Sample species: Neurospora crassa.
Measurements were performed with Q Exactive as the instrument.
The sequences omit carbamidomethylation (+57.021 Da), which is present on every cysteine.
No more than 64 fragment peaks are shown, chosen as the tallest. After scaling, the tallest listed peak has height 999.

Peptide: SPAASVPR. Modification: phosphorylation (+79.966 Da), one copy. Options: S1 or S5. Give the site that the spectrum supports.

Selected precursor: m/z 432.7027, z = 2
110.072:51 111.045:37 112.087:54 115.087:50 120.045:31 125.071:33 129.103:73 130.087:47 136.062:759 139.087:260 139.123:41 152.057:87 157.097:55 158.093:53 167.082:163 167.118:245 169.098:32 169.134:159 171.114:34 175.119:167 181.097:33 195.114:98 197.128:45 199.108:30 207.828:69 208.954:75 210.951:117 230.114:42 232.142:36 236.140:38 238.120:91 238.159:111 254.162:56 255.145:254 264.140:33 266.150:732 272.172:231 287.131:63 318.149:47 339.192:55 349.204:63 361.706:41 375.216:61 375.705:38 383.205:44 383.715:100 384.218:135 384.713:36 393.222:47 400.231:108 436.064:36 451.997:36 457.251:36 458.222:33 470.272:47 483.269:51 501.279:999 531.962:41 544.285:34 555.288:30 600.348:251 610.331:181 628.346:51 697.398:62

It is on S1, making the peptide S[Phospho]PAASVPR. For y7^2 at 349.204, y6 at 600.348 and y7 at 697.398, S1 gives a match and placement on S5 gives none.

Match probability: 0.99
Annotation:
y1 175.12
y2 272.17
y6 600.35
y7 697.40
y7^2 349.20
y1-NH3 158.09
y2-H2O 254.16
y2-NH3 255.15
b2-H3PO4 167.08
b3-H3PO4 238.12
p-H3PO4^2 383.72
immonium R-NH3 112.09